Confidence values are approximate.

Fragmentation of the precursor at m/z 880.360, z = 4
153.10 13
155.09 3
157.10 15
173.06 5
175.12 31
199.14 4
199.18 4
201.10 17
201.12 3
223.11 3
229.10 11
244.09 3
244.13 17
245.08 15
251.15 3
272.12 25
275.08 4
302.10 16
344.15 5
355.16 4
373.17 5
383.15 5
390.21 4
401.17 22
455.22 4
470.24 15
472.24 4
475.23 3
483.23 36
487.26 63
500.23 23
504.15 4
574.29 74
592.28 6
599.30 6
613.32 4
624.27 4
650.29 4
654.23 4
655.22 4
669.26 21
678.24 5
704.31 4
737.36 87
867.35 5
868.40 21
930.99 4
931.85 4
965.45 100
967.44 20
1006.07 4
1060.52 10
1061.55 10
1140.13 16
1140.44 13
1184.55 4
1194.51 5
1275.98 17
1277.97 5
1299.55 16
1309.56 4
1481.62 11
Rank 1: VGDEVVIHC[+57.0215]NQDDGDDEH[+15.9949]C[+57.0215]NGGDPMYSPSQR
Confidence: low
Other contenders: VGDEVVIH[+15.9949]C[+57.0215]NQDDGDDEHC[+57.0215]NGGDPMYSPSQR, very low
Protein match: Crotonyl-CoA reductase (ccrA, Q5LXF6) | Species: Ruegeria pomeroyi
Annotation, assuming the first:
b2	157.10
internal GD	173.06
y1	175.12
internal VV	199.14
internal PM-CO	201.10
internal PM	229.10
internal QD	244.09
y4++	244.13
internal DE	245.08
internal IH	251.15
b3	272.12
internal C[+57.0215]N	275.08
internal GDE	302.10
internal DEV	344.15
a4	373.17
b4-H2O	383.15
y3	390.21
b4	401.17
y4-NH3	470.24
a5	472.24
y8++	483.23
y4	487.26
b5	500.23
y5	574.29
b6	599.30
y6	737.36
y7	868.40
y8	965.45
y30+++	1140.44
y11	1194.51
b13	1481.62

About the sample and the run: Organisms in this study: Alteromonas macleodii and Ruegeria pomeroyi DSS-3. Sample conditions: strain: DSS-3; material: cells; medium: acetate. Protease used: trypsin. Tandem mass spectra were obtained on Orbitrap Fusion.